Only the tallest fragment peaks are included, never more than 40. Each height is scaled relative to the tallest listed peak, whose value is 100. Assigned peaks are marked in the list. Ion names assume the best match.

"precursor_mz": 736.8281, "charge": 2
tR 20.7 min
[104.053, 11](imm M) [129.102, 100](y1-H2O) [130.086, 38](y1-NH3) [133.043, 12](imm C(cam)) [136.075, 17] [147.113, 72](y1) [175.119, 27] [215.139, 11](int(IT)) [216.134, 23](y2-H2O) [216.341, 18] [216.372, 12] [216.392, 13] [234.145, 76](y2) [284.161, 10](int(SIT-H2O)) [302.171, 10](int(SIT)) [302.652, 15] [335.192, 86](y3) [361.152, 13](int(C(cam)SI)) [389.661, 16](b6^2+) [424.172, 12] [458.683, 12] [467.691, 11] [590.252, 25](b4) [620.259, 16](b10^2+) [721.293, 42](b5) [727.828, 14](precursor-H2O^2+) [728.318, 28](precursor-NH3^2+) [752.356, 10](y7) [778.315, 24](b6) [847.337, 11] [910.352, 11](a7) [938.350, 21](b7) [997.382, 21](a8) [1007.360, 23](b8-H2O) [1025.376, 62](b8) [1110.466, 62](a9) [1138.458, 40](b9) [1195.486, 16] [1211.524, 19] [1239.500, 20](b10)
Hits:
  RC(cam)C(cam)LMGC(cam)SITSK [0.99]
Modifications: carbamidomethylation on C2, carbamidomethylation on C3 and carbamidomethylation on C7 | Elemental formula: C56H101N19O19S4 | Calculated monoisotopic mass: 1471.6404 Da | Error: +0.8 ppm | Intensity explained: 83% | Cleavages seen: 8 of 11 | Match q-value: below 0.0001 | From protein: Calpain (EmuJ_000719700, A0A068YBR8) | Protein positions: 283-294 | Taxon: Echinococcus multilocularis | Measured neutral mass: 1471.642 Da

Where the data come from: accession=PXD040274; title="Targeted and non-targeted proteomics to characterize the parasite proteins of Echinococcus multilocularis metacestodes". Biological source: Echinococcus multilocularis. Sample conditions: material: metacestode vesicle tissue; method: nanoLC C18, Q Exactive, data-dependent label-free. Proteolysis was carried out with trypsin. Fragmentation type: HCD.